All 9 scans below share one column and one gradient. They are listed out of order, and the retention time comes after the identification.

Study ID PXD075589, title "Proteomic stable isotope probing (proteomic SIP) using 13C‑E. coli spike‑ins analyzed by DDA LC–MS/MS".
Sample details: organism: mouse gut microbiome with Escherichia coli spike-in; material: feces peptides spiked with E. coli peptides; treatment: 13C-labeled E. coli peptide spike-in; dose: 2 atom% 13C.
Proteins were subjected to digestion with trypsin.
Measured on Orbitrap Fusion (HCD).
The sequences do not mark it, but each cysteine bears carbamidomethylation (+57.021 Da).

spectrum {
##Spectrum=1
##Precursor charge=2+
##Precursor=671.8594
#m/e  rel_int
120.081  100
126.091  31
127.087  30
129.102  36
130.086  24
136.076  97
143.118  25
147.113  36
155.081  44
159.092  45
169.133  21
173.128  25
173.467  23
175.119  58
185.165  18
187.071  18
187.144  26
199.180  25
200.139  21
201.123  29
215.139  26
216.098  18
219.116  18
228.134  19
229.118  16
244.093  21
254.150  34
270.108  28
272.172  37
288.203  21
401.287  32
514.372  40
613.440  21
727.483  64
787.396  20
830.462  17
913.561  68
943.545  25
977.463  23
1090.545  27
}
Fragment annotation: 913.561 y7, 727.483 y6, 175.119 y1, 159.092 immonium W, 514.372 y4, 401.287 y3, 613.440 y5, 288.203 y2, 187.071 b2
Likeliest peptide: ADNEWNVILLR (prob. 99%)
RT (min): 65.1

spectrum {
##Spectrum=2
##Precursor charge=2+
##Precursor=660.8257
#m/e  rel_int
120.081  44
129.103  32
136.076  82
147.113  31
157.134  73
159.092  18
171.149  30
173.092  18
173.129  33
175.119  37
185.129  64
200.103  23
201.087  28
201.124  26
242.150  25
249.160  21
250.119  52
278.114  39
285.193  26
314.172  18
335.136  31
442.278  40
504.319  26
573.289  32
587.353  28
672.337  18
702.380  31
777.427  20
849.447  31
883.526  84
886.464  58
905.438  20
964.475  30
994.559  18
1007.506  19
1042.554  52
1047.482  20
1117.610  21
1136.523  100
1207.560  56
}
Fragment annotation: 1136.523 y10, 157.134 a2, 185.129 b2, 1207.560 y11, 120.081 immonium F, 175.119 y1, 849.447 y7, 702.380 y6, 964.475 y8, 587.353 y5, 242.150 b3, 314.172 internal-EAI
Likeliest peptide: IAGDDFDEAIVR (prob. 99%)
RT (min): 43.4

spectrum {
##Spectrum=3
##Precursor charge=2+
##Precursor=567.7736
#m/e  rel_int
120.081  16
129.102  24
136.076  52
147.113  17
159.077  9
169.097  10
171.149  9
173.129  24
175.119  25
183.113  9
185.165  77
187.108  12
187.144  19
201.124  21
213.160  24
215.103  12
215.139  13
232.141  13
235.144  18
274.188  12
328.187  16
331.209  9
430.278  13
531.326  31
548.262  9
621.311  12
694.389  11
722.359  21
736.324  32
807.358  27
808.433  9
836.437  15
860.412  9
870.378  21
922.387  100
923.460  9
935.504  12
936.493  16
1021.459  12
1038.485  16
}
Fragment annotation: 922.387 y8, 185.165 a2, 736.324 y6, 807.358 y7, 175.119 y1, 213.160 b2, 328.187 b3, 187.108 internal-VD-CO, 215.103 internal-VD, 1021.459 y9, 274.188 y2, 548.262 y4
Likeliest peptide: LVDAGMNCVR (prob. 99%)
RT (min): 20.1

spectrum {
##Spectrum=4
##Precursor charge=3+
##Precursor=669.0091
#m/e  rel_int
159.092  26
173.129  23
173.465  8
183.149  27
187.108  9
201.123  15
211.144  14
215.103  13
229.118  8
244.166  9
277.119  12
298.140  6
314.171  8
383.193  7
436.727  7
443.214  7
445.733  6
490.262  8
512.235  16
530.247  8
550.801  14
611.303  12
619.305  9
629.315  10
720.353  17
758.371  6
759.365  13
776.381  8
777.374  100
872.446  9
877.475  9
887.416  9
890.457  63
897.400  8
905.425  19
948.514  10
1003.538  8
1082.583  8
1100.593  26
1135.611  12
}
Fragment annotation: 777.374 y7, 890.457 y8, 183.149 internal-PI-CO, 1100.593 y10, 905.425 b8, 720.353 y6, 512.235 b5-H2O, 201.123 internal-VE-CO, 211.144 internal-PI, 550.801 y10^2+, 759.365 y7-H2O, 215.103 b2, 277.119 internal-FE, 611.303 b6-H2O, 629.315 b6, 887.416 b8-H2O, 187.108 a2, 619.305 y5, 872.446 y8-H2O, 490.262 y4, 314.171 b3, 776.381 b7, 1082.583 y10-H2O, 229.118 internal-VE, 1003.538 y9, 530.247 b5, 436.727 y8-H2O^2+, 443.214 b4, 758.371 b7-H2O, 445.733 y8^2+
Likeliest peptide: VDVESVFEPIIGTEQQSK (prob. 99%)
RT (min): 73.0

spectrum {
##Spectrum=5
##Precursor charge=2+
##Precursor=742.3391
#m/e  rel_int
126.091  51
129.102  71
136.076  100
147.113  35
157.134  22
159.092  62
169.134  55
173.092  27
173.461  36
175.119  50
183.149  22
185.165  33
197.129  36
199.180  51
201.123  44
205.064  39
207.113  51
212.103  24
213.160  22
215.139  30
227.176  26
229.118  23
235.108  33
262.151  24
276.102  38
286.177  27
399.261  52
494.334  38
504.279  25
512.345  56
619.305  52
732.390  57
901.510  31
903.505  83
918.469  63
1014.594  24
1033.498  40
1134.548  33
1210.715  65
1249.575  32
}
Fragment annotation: 918.469 y7, 159.092 immonium W, 732.390 y6, 619.305 y5, 207.113 a2, 175.119 y1, 1033.498 y8, 235.108 b2, 1134.548 y9, 1249.575 y10, 504.279 y4, 262.151 y2
Likeliest peptide: FSDTDWLDEISR (prob. 99%)
RT (min): 69.4

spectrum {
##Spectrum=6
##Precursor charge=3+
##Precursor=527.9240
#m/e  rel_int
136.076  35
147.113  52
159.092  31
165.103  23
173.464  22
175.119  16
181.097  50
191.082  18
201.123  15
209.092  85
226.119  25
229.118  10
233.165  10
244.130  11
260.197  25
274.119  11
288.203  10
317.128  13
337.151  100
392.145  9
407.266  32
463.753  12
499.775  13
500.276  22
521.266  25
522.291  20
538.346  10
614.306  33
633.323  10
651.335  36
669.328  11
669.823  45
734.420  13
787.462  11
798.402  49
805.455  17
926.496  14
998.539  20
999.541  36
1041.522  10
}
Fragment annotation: 337.151 b3-H2O, 209.092 b2-H2O, 147.113 y1, 798.402 y6, 669.823 y10-NH3^2+, 651.335 y5, 614.306 y9^2+, 407.266 y3, 159.092 immonium W, 226.119 internal-PQ, 260.197 y2, 521.266 y8^2+, 522.291 y4, 926.496 y7, 463.753 y7^2+, 244.130 internal-DK, 669.328 y10-H2O^2+, 633.323 y5-H2O, 1041.522 y8, 392.145 internal-FED
Likeliest peptide: EPQWDKFEDFLK (prob. 99%)
RT (min): 66.8

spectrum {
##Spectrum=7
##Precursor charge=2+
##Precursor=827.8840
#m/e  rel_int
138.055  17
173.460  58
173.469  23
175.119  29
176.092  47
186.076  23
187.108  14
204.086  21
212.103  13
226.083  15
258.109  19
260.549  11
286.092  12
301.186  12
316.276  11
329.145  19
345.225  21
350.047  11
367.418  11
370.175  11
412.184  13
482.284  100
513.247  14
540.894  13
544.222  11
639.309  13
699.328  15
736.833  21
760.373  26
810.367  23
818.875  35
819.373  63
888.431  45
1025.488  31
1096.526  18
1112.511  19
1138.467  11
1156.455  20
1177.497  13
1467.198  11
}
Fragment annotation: 482.284 y4, 819.373 parent-NH3^2+, 888.431 y7, 818.875 parent-H2O^2+, 1025.488 y8, 175.119 y1, 760.373 y6, 345.225 y3, 1156.455 b10-NH3, 258.109 b2, 329.145 b3, 1096.526 y9, 699.328 y12^2+, 513.247 y8^2+, 412.184 b4-H2O
Likeliest peptide: QEATEAHQYDHGLR (prob. 99%)
RT (min): 10.8

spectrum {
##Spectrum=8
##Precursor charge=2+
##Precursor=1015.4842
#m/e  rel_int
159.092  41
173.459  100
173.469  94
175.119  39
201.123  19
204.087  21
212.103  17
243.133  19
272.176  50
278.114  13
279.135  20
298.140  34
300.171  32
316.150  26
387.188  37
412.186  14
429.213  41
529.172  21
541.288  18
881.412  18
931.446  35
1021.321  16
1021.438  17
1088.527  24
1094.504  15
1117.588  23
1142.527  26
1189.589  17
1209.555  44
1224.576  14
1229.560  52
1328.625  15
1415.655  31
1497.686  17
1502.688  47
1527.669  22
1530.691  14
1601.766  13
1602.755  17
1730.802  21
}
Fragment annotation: 1229.560 y10, 272.176 a2, 1502.688 y13, 159.092 immonium W, 429.213 b3, 175.119 y1, 298.140 internal-EVS-H2O, 300.171 b2, 1415.655 y12, 316.150 internal-EVS, 1142.527 y9, 1730.802 y15, 881.412 y7, 1328.625 y11, 1601.766 y14
Likeliest peptide: WLEVSSVSNFETYQANR (prob. 99%)
RT (min): 61.2

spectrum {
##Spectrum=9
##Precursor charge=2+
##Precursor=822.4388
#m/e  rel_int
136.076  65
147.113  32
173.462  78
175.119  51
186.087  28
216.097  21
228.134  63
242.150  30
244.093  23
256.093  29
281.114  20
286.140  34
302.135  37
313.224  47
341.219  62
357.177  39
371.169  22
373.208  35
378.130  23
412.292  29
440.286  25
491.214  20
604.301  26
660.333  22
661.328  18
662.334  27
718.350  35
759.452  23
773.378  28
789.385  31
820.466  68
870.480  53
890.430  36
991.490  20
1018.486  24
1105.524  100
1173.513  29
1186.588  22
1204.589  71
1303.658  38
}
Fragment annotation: 1105.524 y12, 1204.589 y13, 228.134 b3, 341.219 b4, 175.119 y1, 313.224 a4, 1303.658 y14, 890.430 y10, 718.350 y8, 789.385 y9, 242.150 internal-AGL, 412.292 a5, 186.087 internal-AGG, 604.301 y6, 440.286 b5, 1018.486 y11, 1186.588 y13-H2O, 216.097 internal-SQ, 661.328 y7
Likeliest peptide: VAGLVVSQTAGGPSGSTR (prob. 99%)
RT (min): 24.9